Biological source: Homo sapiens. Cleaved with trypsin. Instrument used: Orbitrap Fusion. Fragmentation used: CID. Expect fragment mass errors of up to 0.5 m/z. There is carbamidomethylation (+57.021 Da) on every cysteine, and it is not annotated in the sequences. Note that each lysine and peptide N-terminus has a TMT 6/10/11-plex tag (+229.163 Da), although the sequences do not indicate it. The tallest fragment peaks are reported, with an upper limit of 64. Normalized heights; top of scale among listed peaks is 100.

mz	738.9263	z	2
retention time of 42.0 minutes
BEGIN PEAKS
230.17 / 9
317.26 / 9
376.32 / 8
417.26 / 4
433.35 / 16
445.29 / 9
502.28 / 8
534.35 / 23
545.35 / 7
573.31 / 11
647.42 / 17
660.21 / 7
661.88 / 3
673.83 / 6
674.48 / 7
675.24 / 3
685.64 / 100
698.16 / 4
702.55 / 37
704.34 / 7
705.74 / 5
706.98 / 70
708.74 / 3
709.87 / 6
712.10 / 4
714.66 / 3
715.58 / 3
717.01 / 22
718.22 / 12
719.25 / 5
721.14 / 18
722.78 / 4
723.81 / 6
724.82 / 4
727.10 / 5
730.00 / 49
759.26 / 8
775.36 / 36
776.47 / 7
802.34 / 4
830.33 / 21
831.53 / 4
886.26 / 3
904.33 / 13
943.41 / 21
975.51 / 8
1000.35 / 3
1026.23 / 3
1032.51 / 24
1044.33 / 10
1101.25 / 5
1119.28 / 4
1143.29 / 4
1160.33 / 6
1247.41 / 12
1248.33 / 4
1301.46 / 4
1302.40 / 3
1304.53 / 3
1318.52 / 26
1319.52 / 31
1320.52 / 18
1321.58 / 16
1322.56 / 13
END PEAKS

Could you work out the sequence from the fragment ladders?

The 2+ precursor ion, m/z 738.9263, has neutral mass 1475.838 Da.

Take water plus a proton (19.018) as the start and read the y series from the C-terminus:
y1 376.32: +357.30 = K(+229.16)
y2 433.35: +57.03 = G
y3 534.35: +101.00 = T
y4 647.42: +113.07 = L/I
y 775.36: +127.94 = possibly Q, or A + G (order not shown)
y 904.33: +128.97 = E
y 975.51: +71.18 = A
y 1032.51: +57.00 = G
Interval from the last y ion to the full peptide (MH+): 444.34 = possibly N + T, or Q + S, after taking off the terminal +229.16 (order not shown)

The b ions, taken from the N-terminus, build up from a proton (1.007):
b1 317.26: +316.25 = S with the terminal +229.16
b2 445.29: +128.03 = Q
b3 502.28: +56.99 = G
b4 573.31: +71.03 = A
b5 702.55: +129.24 = E
b6 759.26: +56.71 = G
b7 830.33: +71.07 = A
b8 943.41: +113.08 = L/I
b9 1044.33: +100.92 = T
Gap between the last b ion and the whole peptide (MH+, less water): 414.50 = possibly G + K(+229.16) (order not shown)

Match = SQGAEGALTGK, mass (calc.) = 1475.835 Da. Note that the steps do not separate L from I.

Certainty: 99%
Peak assignments:
- 730.00: parent-H2O++
- 702.55: b5
- 775.36: y6
- 1032.51: y9
- 534.35: y3
- 943.41: b8
- 830.33: b7
- 647.42: y4
- 433.35: y2
- 904.33: y7
- 573.31: b4
- 1044.33: b9
- 445.29: b2
- 317.26: b1
- 376.32: y1
- 759.26: b6
- 975.51: y8
- 502.28: b3
- 776.47: y6 13C
- 545.35: a4
- 802.34: a7
- 831.53: b7 13C
- 417.26: a2